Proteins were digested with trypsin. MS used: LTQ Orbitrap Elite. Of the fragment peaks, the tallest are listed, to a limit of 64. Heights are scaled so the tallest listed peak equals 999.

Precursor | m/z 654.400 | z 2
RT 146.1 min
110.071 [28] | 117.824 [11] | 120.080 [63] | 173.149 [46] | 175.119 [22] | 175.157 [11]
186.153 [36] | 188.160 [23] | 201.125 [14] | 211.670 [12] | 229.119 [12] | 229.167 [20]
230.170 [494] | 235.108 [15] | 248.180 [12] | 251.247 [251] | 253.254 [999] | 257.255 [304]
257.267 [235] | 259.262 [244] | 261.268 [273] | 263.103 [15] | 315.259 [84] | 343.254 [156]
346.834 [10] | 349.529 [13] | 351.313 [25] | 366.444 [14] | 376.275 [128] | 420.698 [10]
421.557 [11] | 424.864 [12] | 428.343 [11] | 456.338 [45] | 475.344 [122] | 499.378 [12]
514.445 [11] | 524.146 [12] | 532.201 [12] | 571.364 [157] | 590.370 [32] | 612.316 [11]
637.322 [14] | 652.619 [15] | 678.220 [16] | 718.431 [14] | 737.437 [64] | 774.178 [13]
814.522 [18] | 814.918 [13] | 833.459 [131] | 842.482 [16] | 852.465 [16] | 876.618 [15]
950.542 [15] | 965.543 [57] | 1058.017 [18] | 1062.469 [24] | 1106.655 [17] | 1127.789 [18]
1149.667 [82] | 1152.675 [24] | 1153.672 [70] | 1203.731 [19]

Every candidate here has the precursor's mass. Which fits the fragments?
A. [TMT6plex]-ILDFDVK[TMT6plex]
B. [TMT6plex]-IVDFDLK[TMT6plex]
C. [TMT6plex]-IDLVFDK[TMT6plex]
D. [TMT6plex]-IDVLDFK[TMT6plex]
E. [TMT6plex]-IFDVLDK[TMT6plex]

[TMT6plex]-ILDFDVK[TMT6plex] (A).

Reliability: 0.99
Peak identities: F immonium at 120.080, cleaved tag at 230.170, a1 at 315.259, b1 at 343.254, y1 at 376.275, a2 at 428.343, b2 at 456.338, y2 at 475.344, b3 at 571.364, y3 at 590.370, b4 at 718.431, y4 at 737.437, b5 at 833.459, y5 at 852.465, y6 at 965.543